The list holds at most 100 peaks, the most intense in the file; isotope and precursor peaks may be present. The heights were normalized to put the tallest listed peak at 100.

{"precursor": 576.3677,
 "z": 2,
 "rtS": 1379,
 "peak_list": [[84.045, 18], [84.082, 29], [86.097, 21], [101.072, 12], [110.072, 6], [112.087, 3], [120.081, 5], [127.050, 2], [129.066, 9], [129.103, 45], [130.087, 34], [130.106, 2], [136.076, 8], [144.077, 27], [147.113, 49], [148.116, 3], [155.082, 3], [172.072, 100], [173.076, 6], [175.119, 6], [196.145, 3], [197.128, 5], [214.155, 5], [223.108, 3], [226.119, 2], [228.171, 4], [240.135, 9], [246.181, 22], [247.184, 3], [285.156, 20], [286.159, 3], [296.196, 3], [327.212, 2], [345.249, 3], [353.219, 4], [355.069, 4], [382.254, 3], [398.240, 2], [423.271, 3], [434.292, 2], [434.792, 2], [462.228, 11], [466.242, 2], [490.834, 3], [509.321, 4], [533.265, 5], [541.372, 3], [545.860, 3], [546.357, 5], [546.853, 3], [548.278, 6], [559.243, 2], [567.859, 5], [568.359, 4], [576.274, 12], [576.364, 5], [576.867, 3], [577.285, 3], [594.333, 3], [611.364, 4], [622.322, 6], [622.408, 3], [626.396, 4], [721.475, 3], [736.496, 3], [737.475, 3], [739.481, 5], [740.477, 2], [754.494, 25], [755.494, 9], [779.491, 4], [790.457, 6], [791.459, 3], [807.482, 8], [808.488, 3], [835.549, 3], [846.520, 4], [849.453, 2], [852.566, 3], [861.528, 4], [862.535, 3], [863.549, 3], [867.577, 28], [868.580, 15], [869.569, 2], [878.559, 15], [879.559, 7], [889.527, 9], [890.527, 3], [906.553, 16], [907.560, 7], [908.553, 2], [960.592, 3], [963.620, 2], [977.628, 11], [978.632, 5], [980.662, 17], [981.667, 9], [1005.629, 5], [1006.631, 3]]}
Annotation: y1 (147.113) | y2 (246.181) | y3 (345.249) | y5 (541.372) | y7 (754.494) | y8 (867.577) | y8^2 (434.292) | y9 (980.662) | y9^2 (490.834) | b1 (172.072) | b2 (285.156) | b3 (398.240) | b5 (611.364) | b7 (807.482) | b8 (906.553) | b9 (1005.629) | y1-H2O (129.103) | y1-NH3 (130.087) | y2-H2O (228.171) | b5-NH3 (594.333) | b7-NH3 (790.457) | b8-NH3 (889.527) | a1 (144.077) | a7 (779.491) | a8 (878.559) | a9 (977.628) | precursor-NH3^2 (567.859) | precursor^2 (576.364) | internal PV (197.128) | internal PVV (296.196) | internal IGR (327.212) | immonium Q-NH3 (84.045) | immonium K-NH3 (84.082) | immonium L/I (86.097) | immonium Q (101.072) | immonium R-NH3 (112.087) | y1-H2O iso1 (130.106) | y1 iso1 (148.116) | b1 iso1 (173.076) | y2 iso1 (247.184) | b2 iso1 (286.159) | y8^2 iso1 (434.792) | precursor-NH3^2 iso1 (568.359) | precursor^2 iso1 (576.867) | y7 iso1 (755.494) | b7-NH3 iso1 (791.459) | b7 iso1 (808.488) | y8 iso1 (868.580) | a8 iso1 (879.559) | b8-NH3 iso1 (890.527) | b8 iso1 (907.560) | a9 iso1 (978.632) | y9 iso1 (981.667) | b9 iso1 (1006.631)
Peptide call: [+43.0058]-QIIGRPVVVK
Posterior probability: 99%
Modified residues: carbamylation on the N-terminus
Precursor error: +1.9 ppm
Share of listed intensity explained: 77%
Bond coverage: 7 of 9
From protein: U6 snRNA-associated Sm-like protein LSm6 (LSM6, P62312)
Protein's organism: Homo sapiens
Precursor neutral mass: 1150.721 Da
Order not fixed by the main ion series: G4-R5, P6-V7

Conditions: The material is from Homo sapiens. Digestion of the proteins employed trypsin. Fragmentation technique: HCD.